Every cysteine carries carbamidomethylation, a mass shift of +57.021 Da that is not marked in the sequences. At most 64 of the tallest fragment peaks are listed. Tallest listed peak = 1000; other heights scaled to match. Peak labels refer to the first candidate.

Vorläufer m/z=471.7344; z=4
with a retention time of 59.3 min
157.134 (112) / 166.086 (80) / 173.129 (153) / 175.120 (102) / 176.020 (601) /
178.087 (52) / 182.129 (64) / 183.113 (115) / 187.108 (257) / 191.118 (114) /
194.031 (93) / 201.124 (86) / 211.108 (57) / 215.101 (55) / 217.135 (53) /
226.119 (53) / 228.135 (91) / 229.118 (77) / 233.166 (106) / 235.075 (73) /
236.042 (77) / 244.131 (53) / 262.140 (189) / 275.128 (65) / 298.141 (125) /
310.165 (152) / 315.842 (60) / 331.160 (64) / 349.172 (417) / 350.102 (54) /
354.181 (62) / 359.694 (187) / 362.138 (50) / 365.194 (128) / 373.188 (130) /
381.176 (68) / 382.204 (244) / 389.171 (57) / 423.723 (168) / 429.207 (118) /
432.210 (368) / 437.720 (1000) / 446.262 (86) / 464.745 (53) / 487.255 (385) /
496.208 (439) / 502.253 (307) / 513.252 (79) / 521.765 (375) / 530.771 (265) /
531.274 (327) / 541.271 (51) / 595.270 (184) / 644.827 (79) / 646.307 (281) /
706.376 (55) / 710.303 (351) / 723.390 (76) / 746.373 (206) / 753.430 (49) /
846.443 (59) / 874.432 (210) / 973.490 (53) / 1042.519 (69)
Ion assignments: {"b7 2+": 437.720, "y4": 496.208, "y3": 349.172, "b8 2+": 487.255, "b9-H2O 2+": 521.765, "y4-CH4SO": 432.210, "y6": 710.303, "b9 2+ 13C": 531.274, "b4": 502.253, "y6-CH4SO": 646.307, "b9 2+": 530.771, "int(VS)": 187.108, "b7": 874.432, "b6": 746.373, "y2": 262.140, "int(SI-CO)": 173.129, "int(PFQ)": 373.188, "b3": 365.194, "y5 2+": 298.141, "b7-NH3 2+": 429.207, "int(SI-H2O)": 183.113, "b2": 228.135, "int(SI)": 201.124, "y3-H2O 2+": 166.086, "b11 2+": 644.827, "int(ID)": 229.118, "int(M[Oxidation]S)": 235.075, "b9-H2O": 1042.519, "int(HH)": 275.128, "y3-H2O": 331.160, "b9 3+": 354.181, "a7": 846.443, "b2-NH3": 211.108, "int(NHH)": 389.171, "int(DV)": 215.101, "int(M[Oxidation]SD)": 350.102, "y2-H2O": 244.131, "b14 3+": 541.271, "int(DVM[Oxidation])": 362.138}
Best candidate: LNHHPFQVSIDVM[Oxidation]SDK isolated at M+1
Match confidence: 99%
Share of listed intensity explained: 71%
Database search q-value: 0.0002
Residues the ladder does not order: L1-N2, P5-F6, D15-K16

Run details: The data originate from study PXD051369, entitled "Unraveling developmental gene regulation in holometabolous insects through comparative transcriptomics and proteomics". Species: Bombyx mori. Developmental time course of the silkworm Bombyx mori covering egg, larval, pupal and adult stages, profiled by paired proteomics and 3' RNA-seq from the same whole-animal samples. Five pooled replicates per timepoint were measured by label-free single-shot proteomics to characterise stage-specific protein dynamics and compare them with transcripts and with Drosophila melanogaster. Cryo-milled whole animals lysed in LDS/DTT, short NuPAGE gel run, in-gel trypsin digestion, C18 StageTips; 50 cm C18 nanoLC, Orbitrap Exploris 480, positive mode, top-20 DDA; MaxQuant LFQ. The sample: material: whole animal; time: pupa, day 3 post-pupation; stage: pupa. Digested with trypsin. The fragmentation method was HCD, and the measurements were made on Orbitrap Exploris 480.